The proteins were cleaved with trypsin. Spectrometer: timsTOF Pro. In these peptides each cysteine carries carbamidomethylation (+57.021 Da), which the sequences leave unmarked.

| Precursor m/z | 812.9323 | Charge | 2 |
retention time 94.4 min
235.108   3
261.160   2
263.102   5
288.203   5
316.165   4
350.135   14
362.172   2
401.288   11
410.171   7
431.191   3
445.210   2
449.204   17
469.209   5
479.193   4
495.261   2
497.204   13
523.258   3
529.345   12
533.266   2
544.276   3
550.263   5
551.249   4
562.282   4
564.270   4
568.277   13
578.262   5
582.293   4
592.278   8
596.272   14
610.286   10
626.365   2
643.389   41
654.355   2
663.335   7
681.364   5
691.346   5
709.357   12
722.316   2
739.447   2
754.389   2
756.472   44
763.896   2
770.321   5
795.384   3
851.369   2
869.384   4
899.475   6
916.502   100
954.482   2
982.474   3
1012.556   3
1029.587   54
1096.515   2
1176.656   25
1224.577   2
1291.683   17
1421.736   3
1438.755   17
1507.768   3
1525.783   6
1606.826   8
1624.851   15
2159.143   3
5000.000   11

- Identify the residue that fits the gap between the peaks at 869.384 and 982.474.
  A residue mass of 113.084, that of leucine or isoleucine (L/I), matches the observed gap of 113.090.

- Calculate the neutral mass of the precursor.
  Result 1623.850 Da; calc: (m/z − 1.00728) × 2.

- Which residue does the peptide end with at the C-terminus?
  It is arginine (R).

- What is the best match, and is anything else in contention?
  #1 VSFDFLCLNQLIR [confident]

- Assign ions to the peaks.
  int. SF: 235.11
int. FL: 261.16
int. FD: 263.10
y2: 288.20
b3-H2O: 316.17
int. SFD: 350.14
y3: 401.29
int. FDF: 410.17
b4-H2O: 431.19
b4: 449.20
int. SFDF: 497.20
int. FDFL: 523.26
y4: 529.35
a5: 568.28
b5-H2O: 578.26
b5: 596.27
y5-NH3: 626.37
y5: 643.39
a6: 681.36
b6-H2O: 691.35
b6: 709.36
y6-NH3: 739.45
y12-H2O^2: 754.39
y6: 756.47
b7-H2O: 851.37
b7: 869.38
y7-NH3: 899.48
y7: 916.50
a8: 954.48
b8: 982.47
y8-NH3: 1012.56
y8: 1029.59
b9: 1096.52
y9: 1176.66
b10: 1224.58
y10: 1291.68
y11-NH3: 1421.74
y11: 1438.76
y12-H2O: 1507.77
y12: 1525.78
p: 1624.85

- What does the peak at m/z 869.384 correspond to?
  The annotation at m/z 869.384 is b7, which stands for the first 7 residues (VSFDFLC), charge 1+.

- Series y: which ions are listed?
  y2, y3, y4, y5, y6, y7, y8, y9, y10, y11 and y12.

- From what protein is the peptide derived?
  Ribosome biogenesis protein WDR12 homolog (EDS130_LOCUS45917, A0A815WZ54, Adineta ricciae), residues 52 to 64; number of other genes with the same peptide: 2.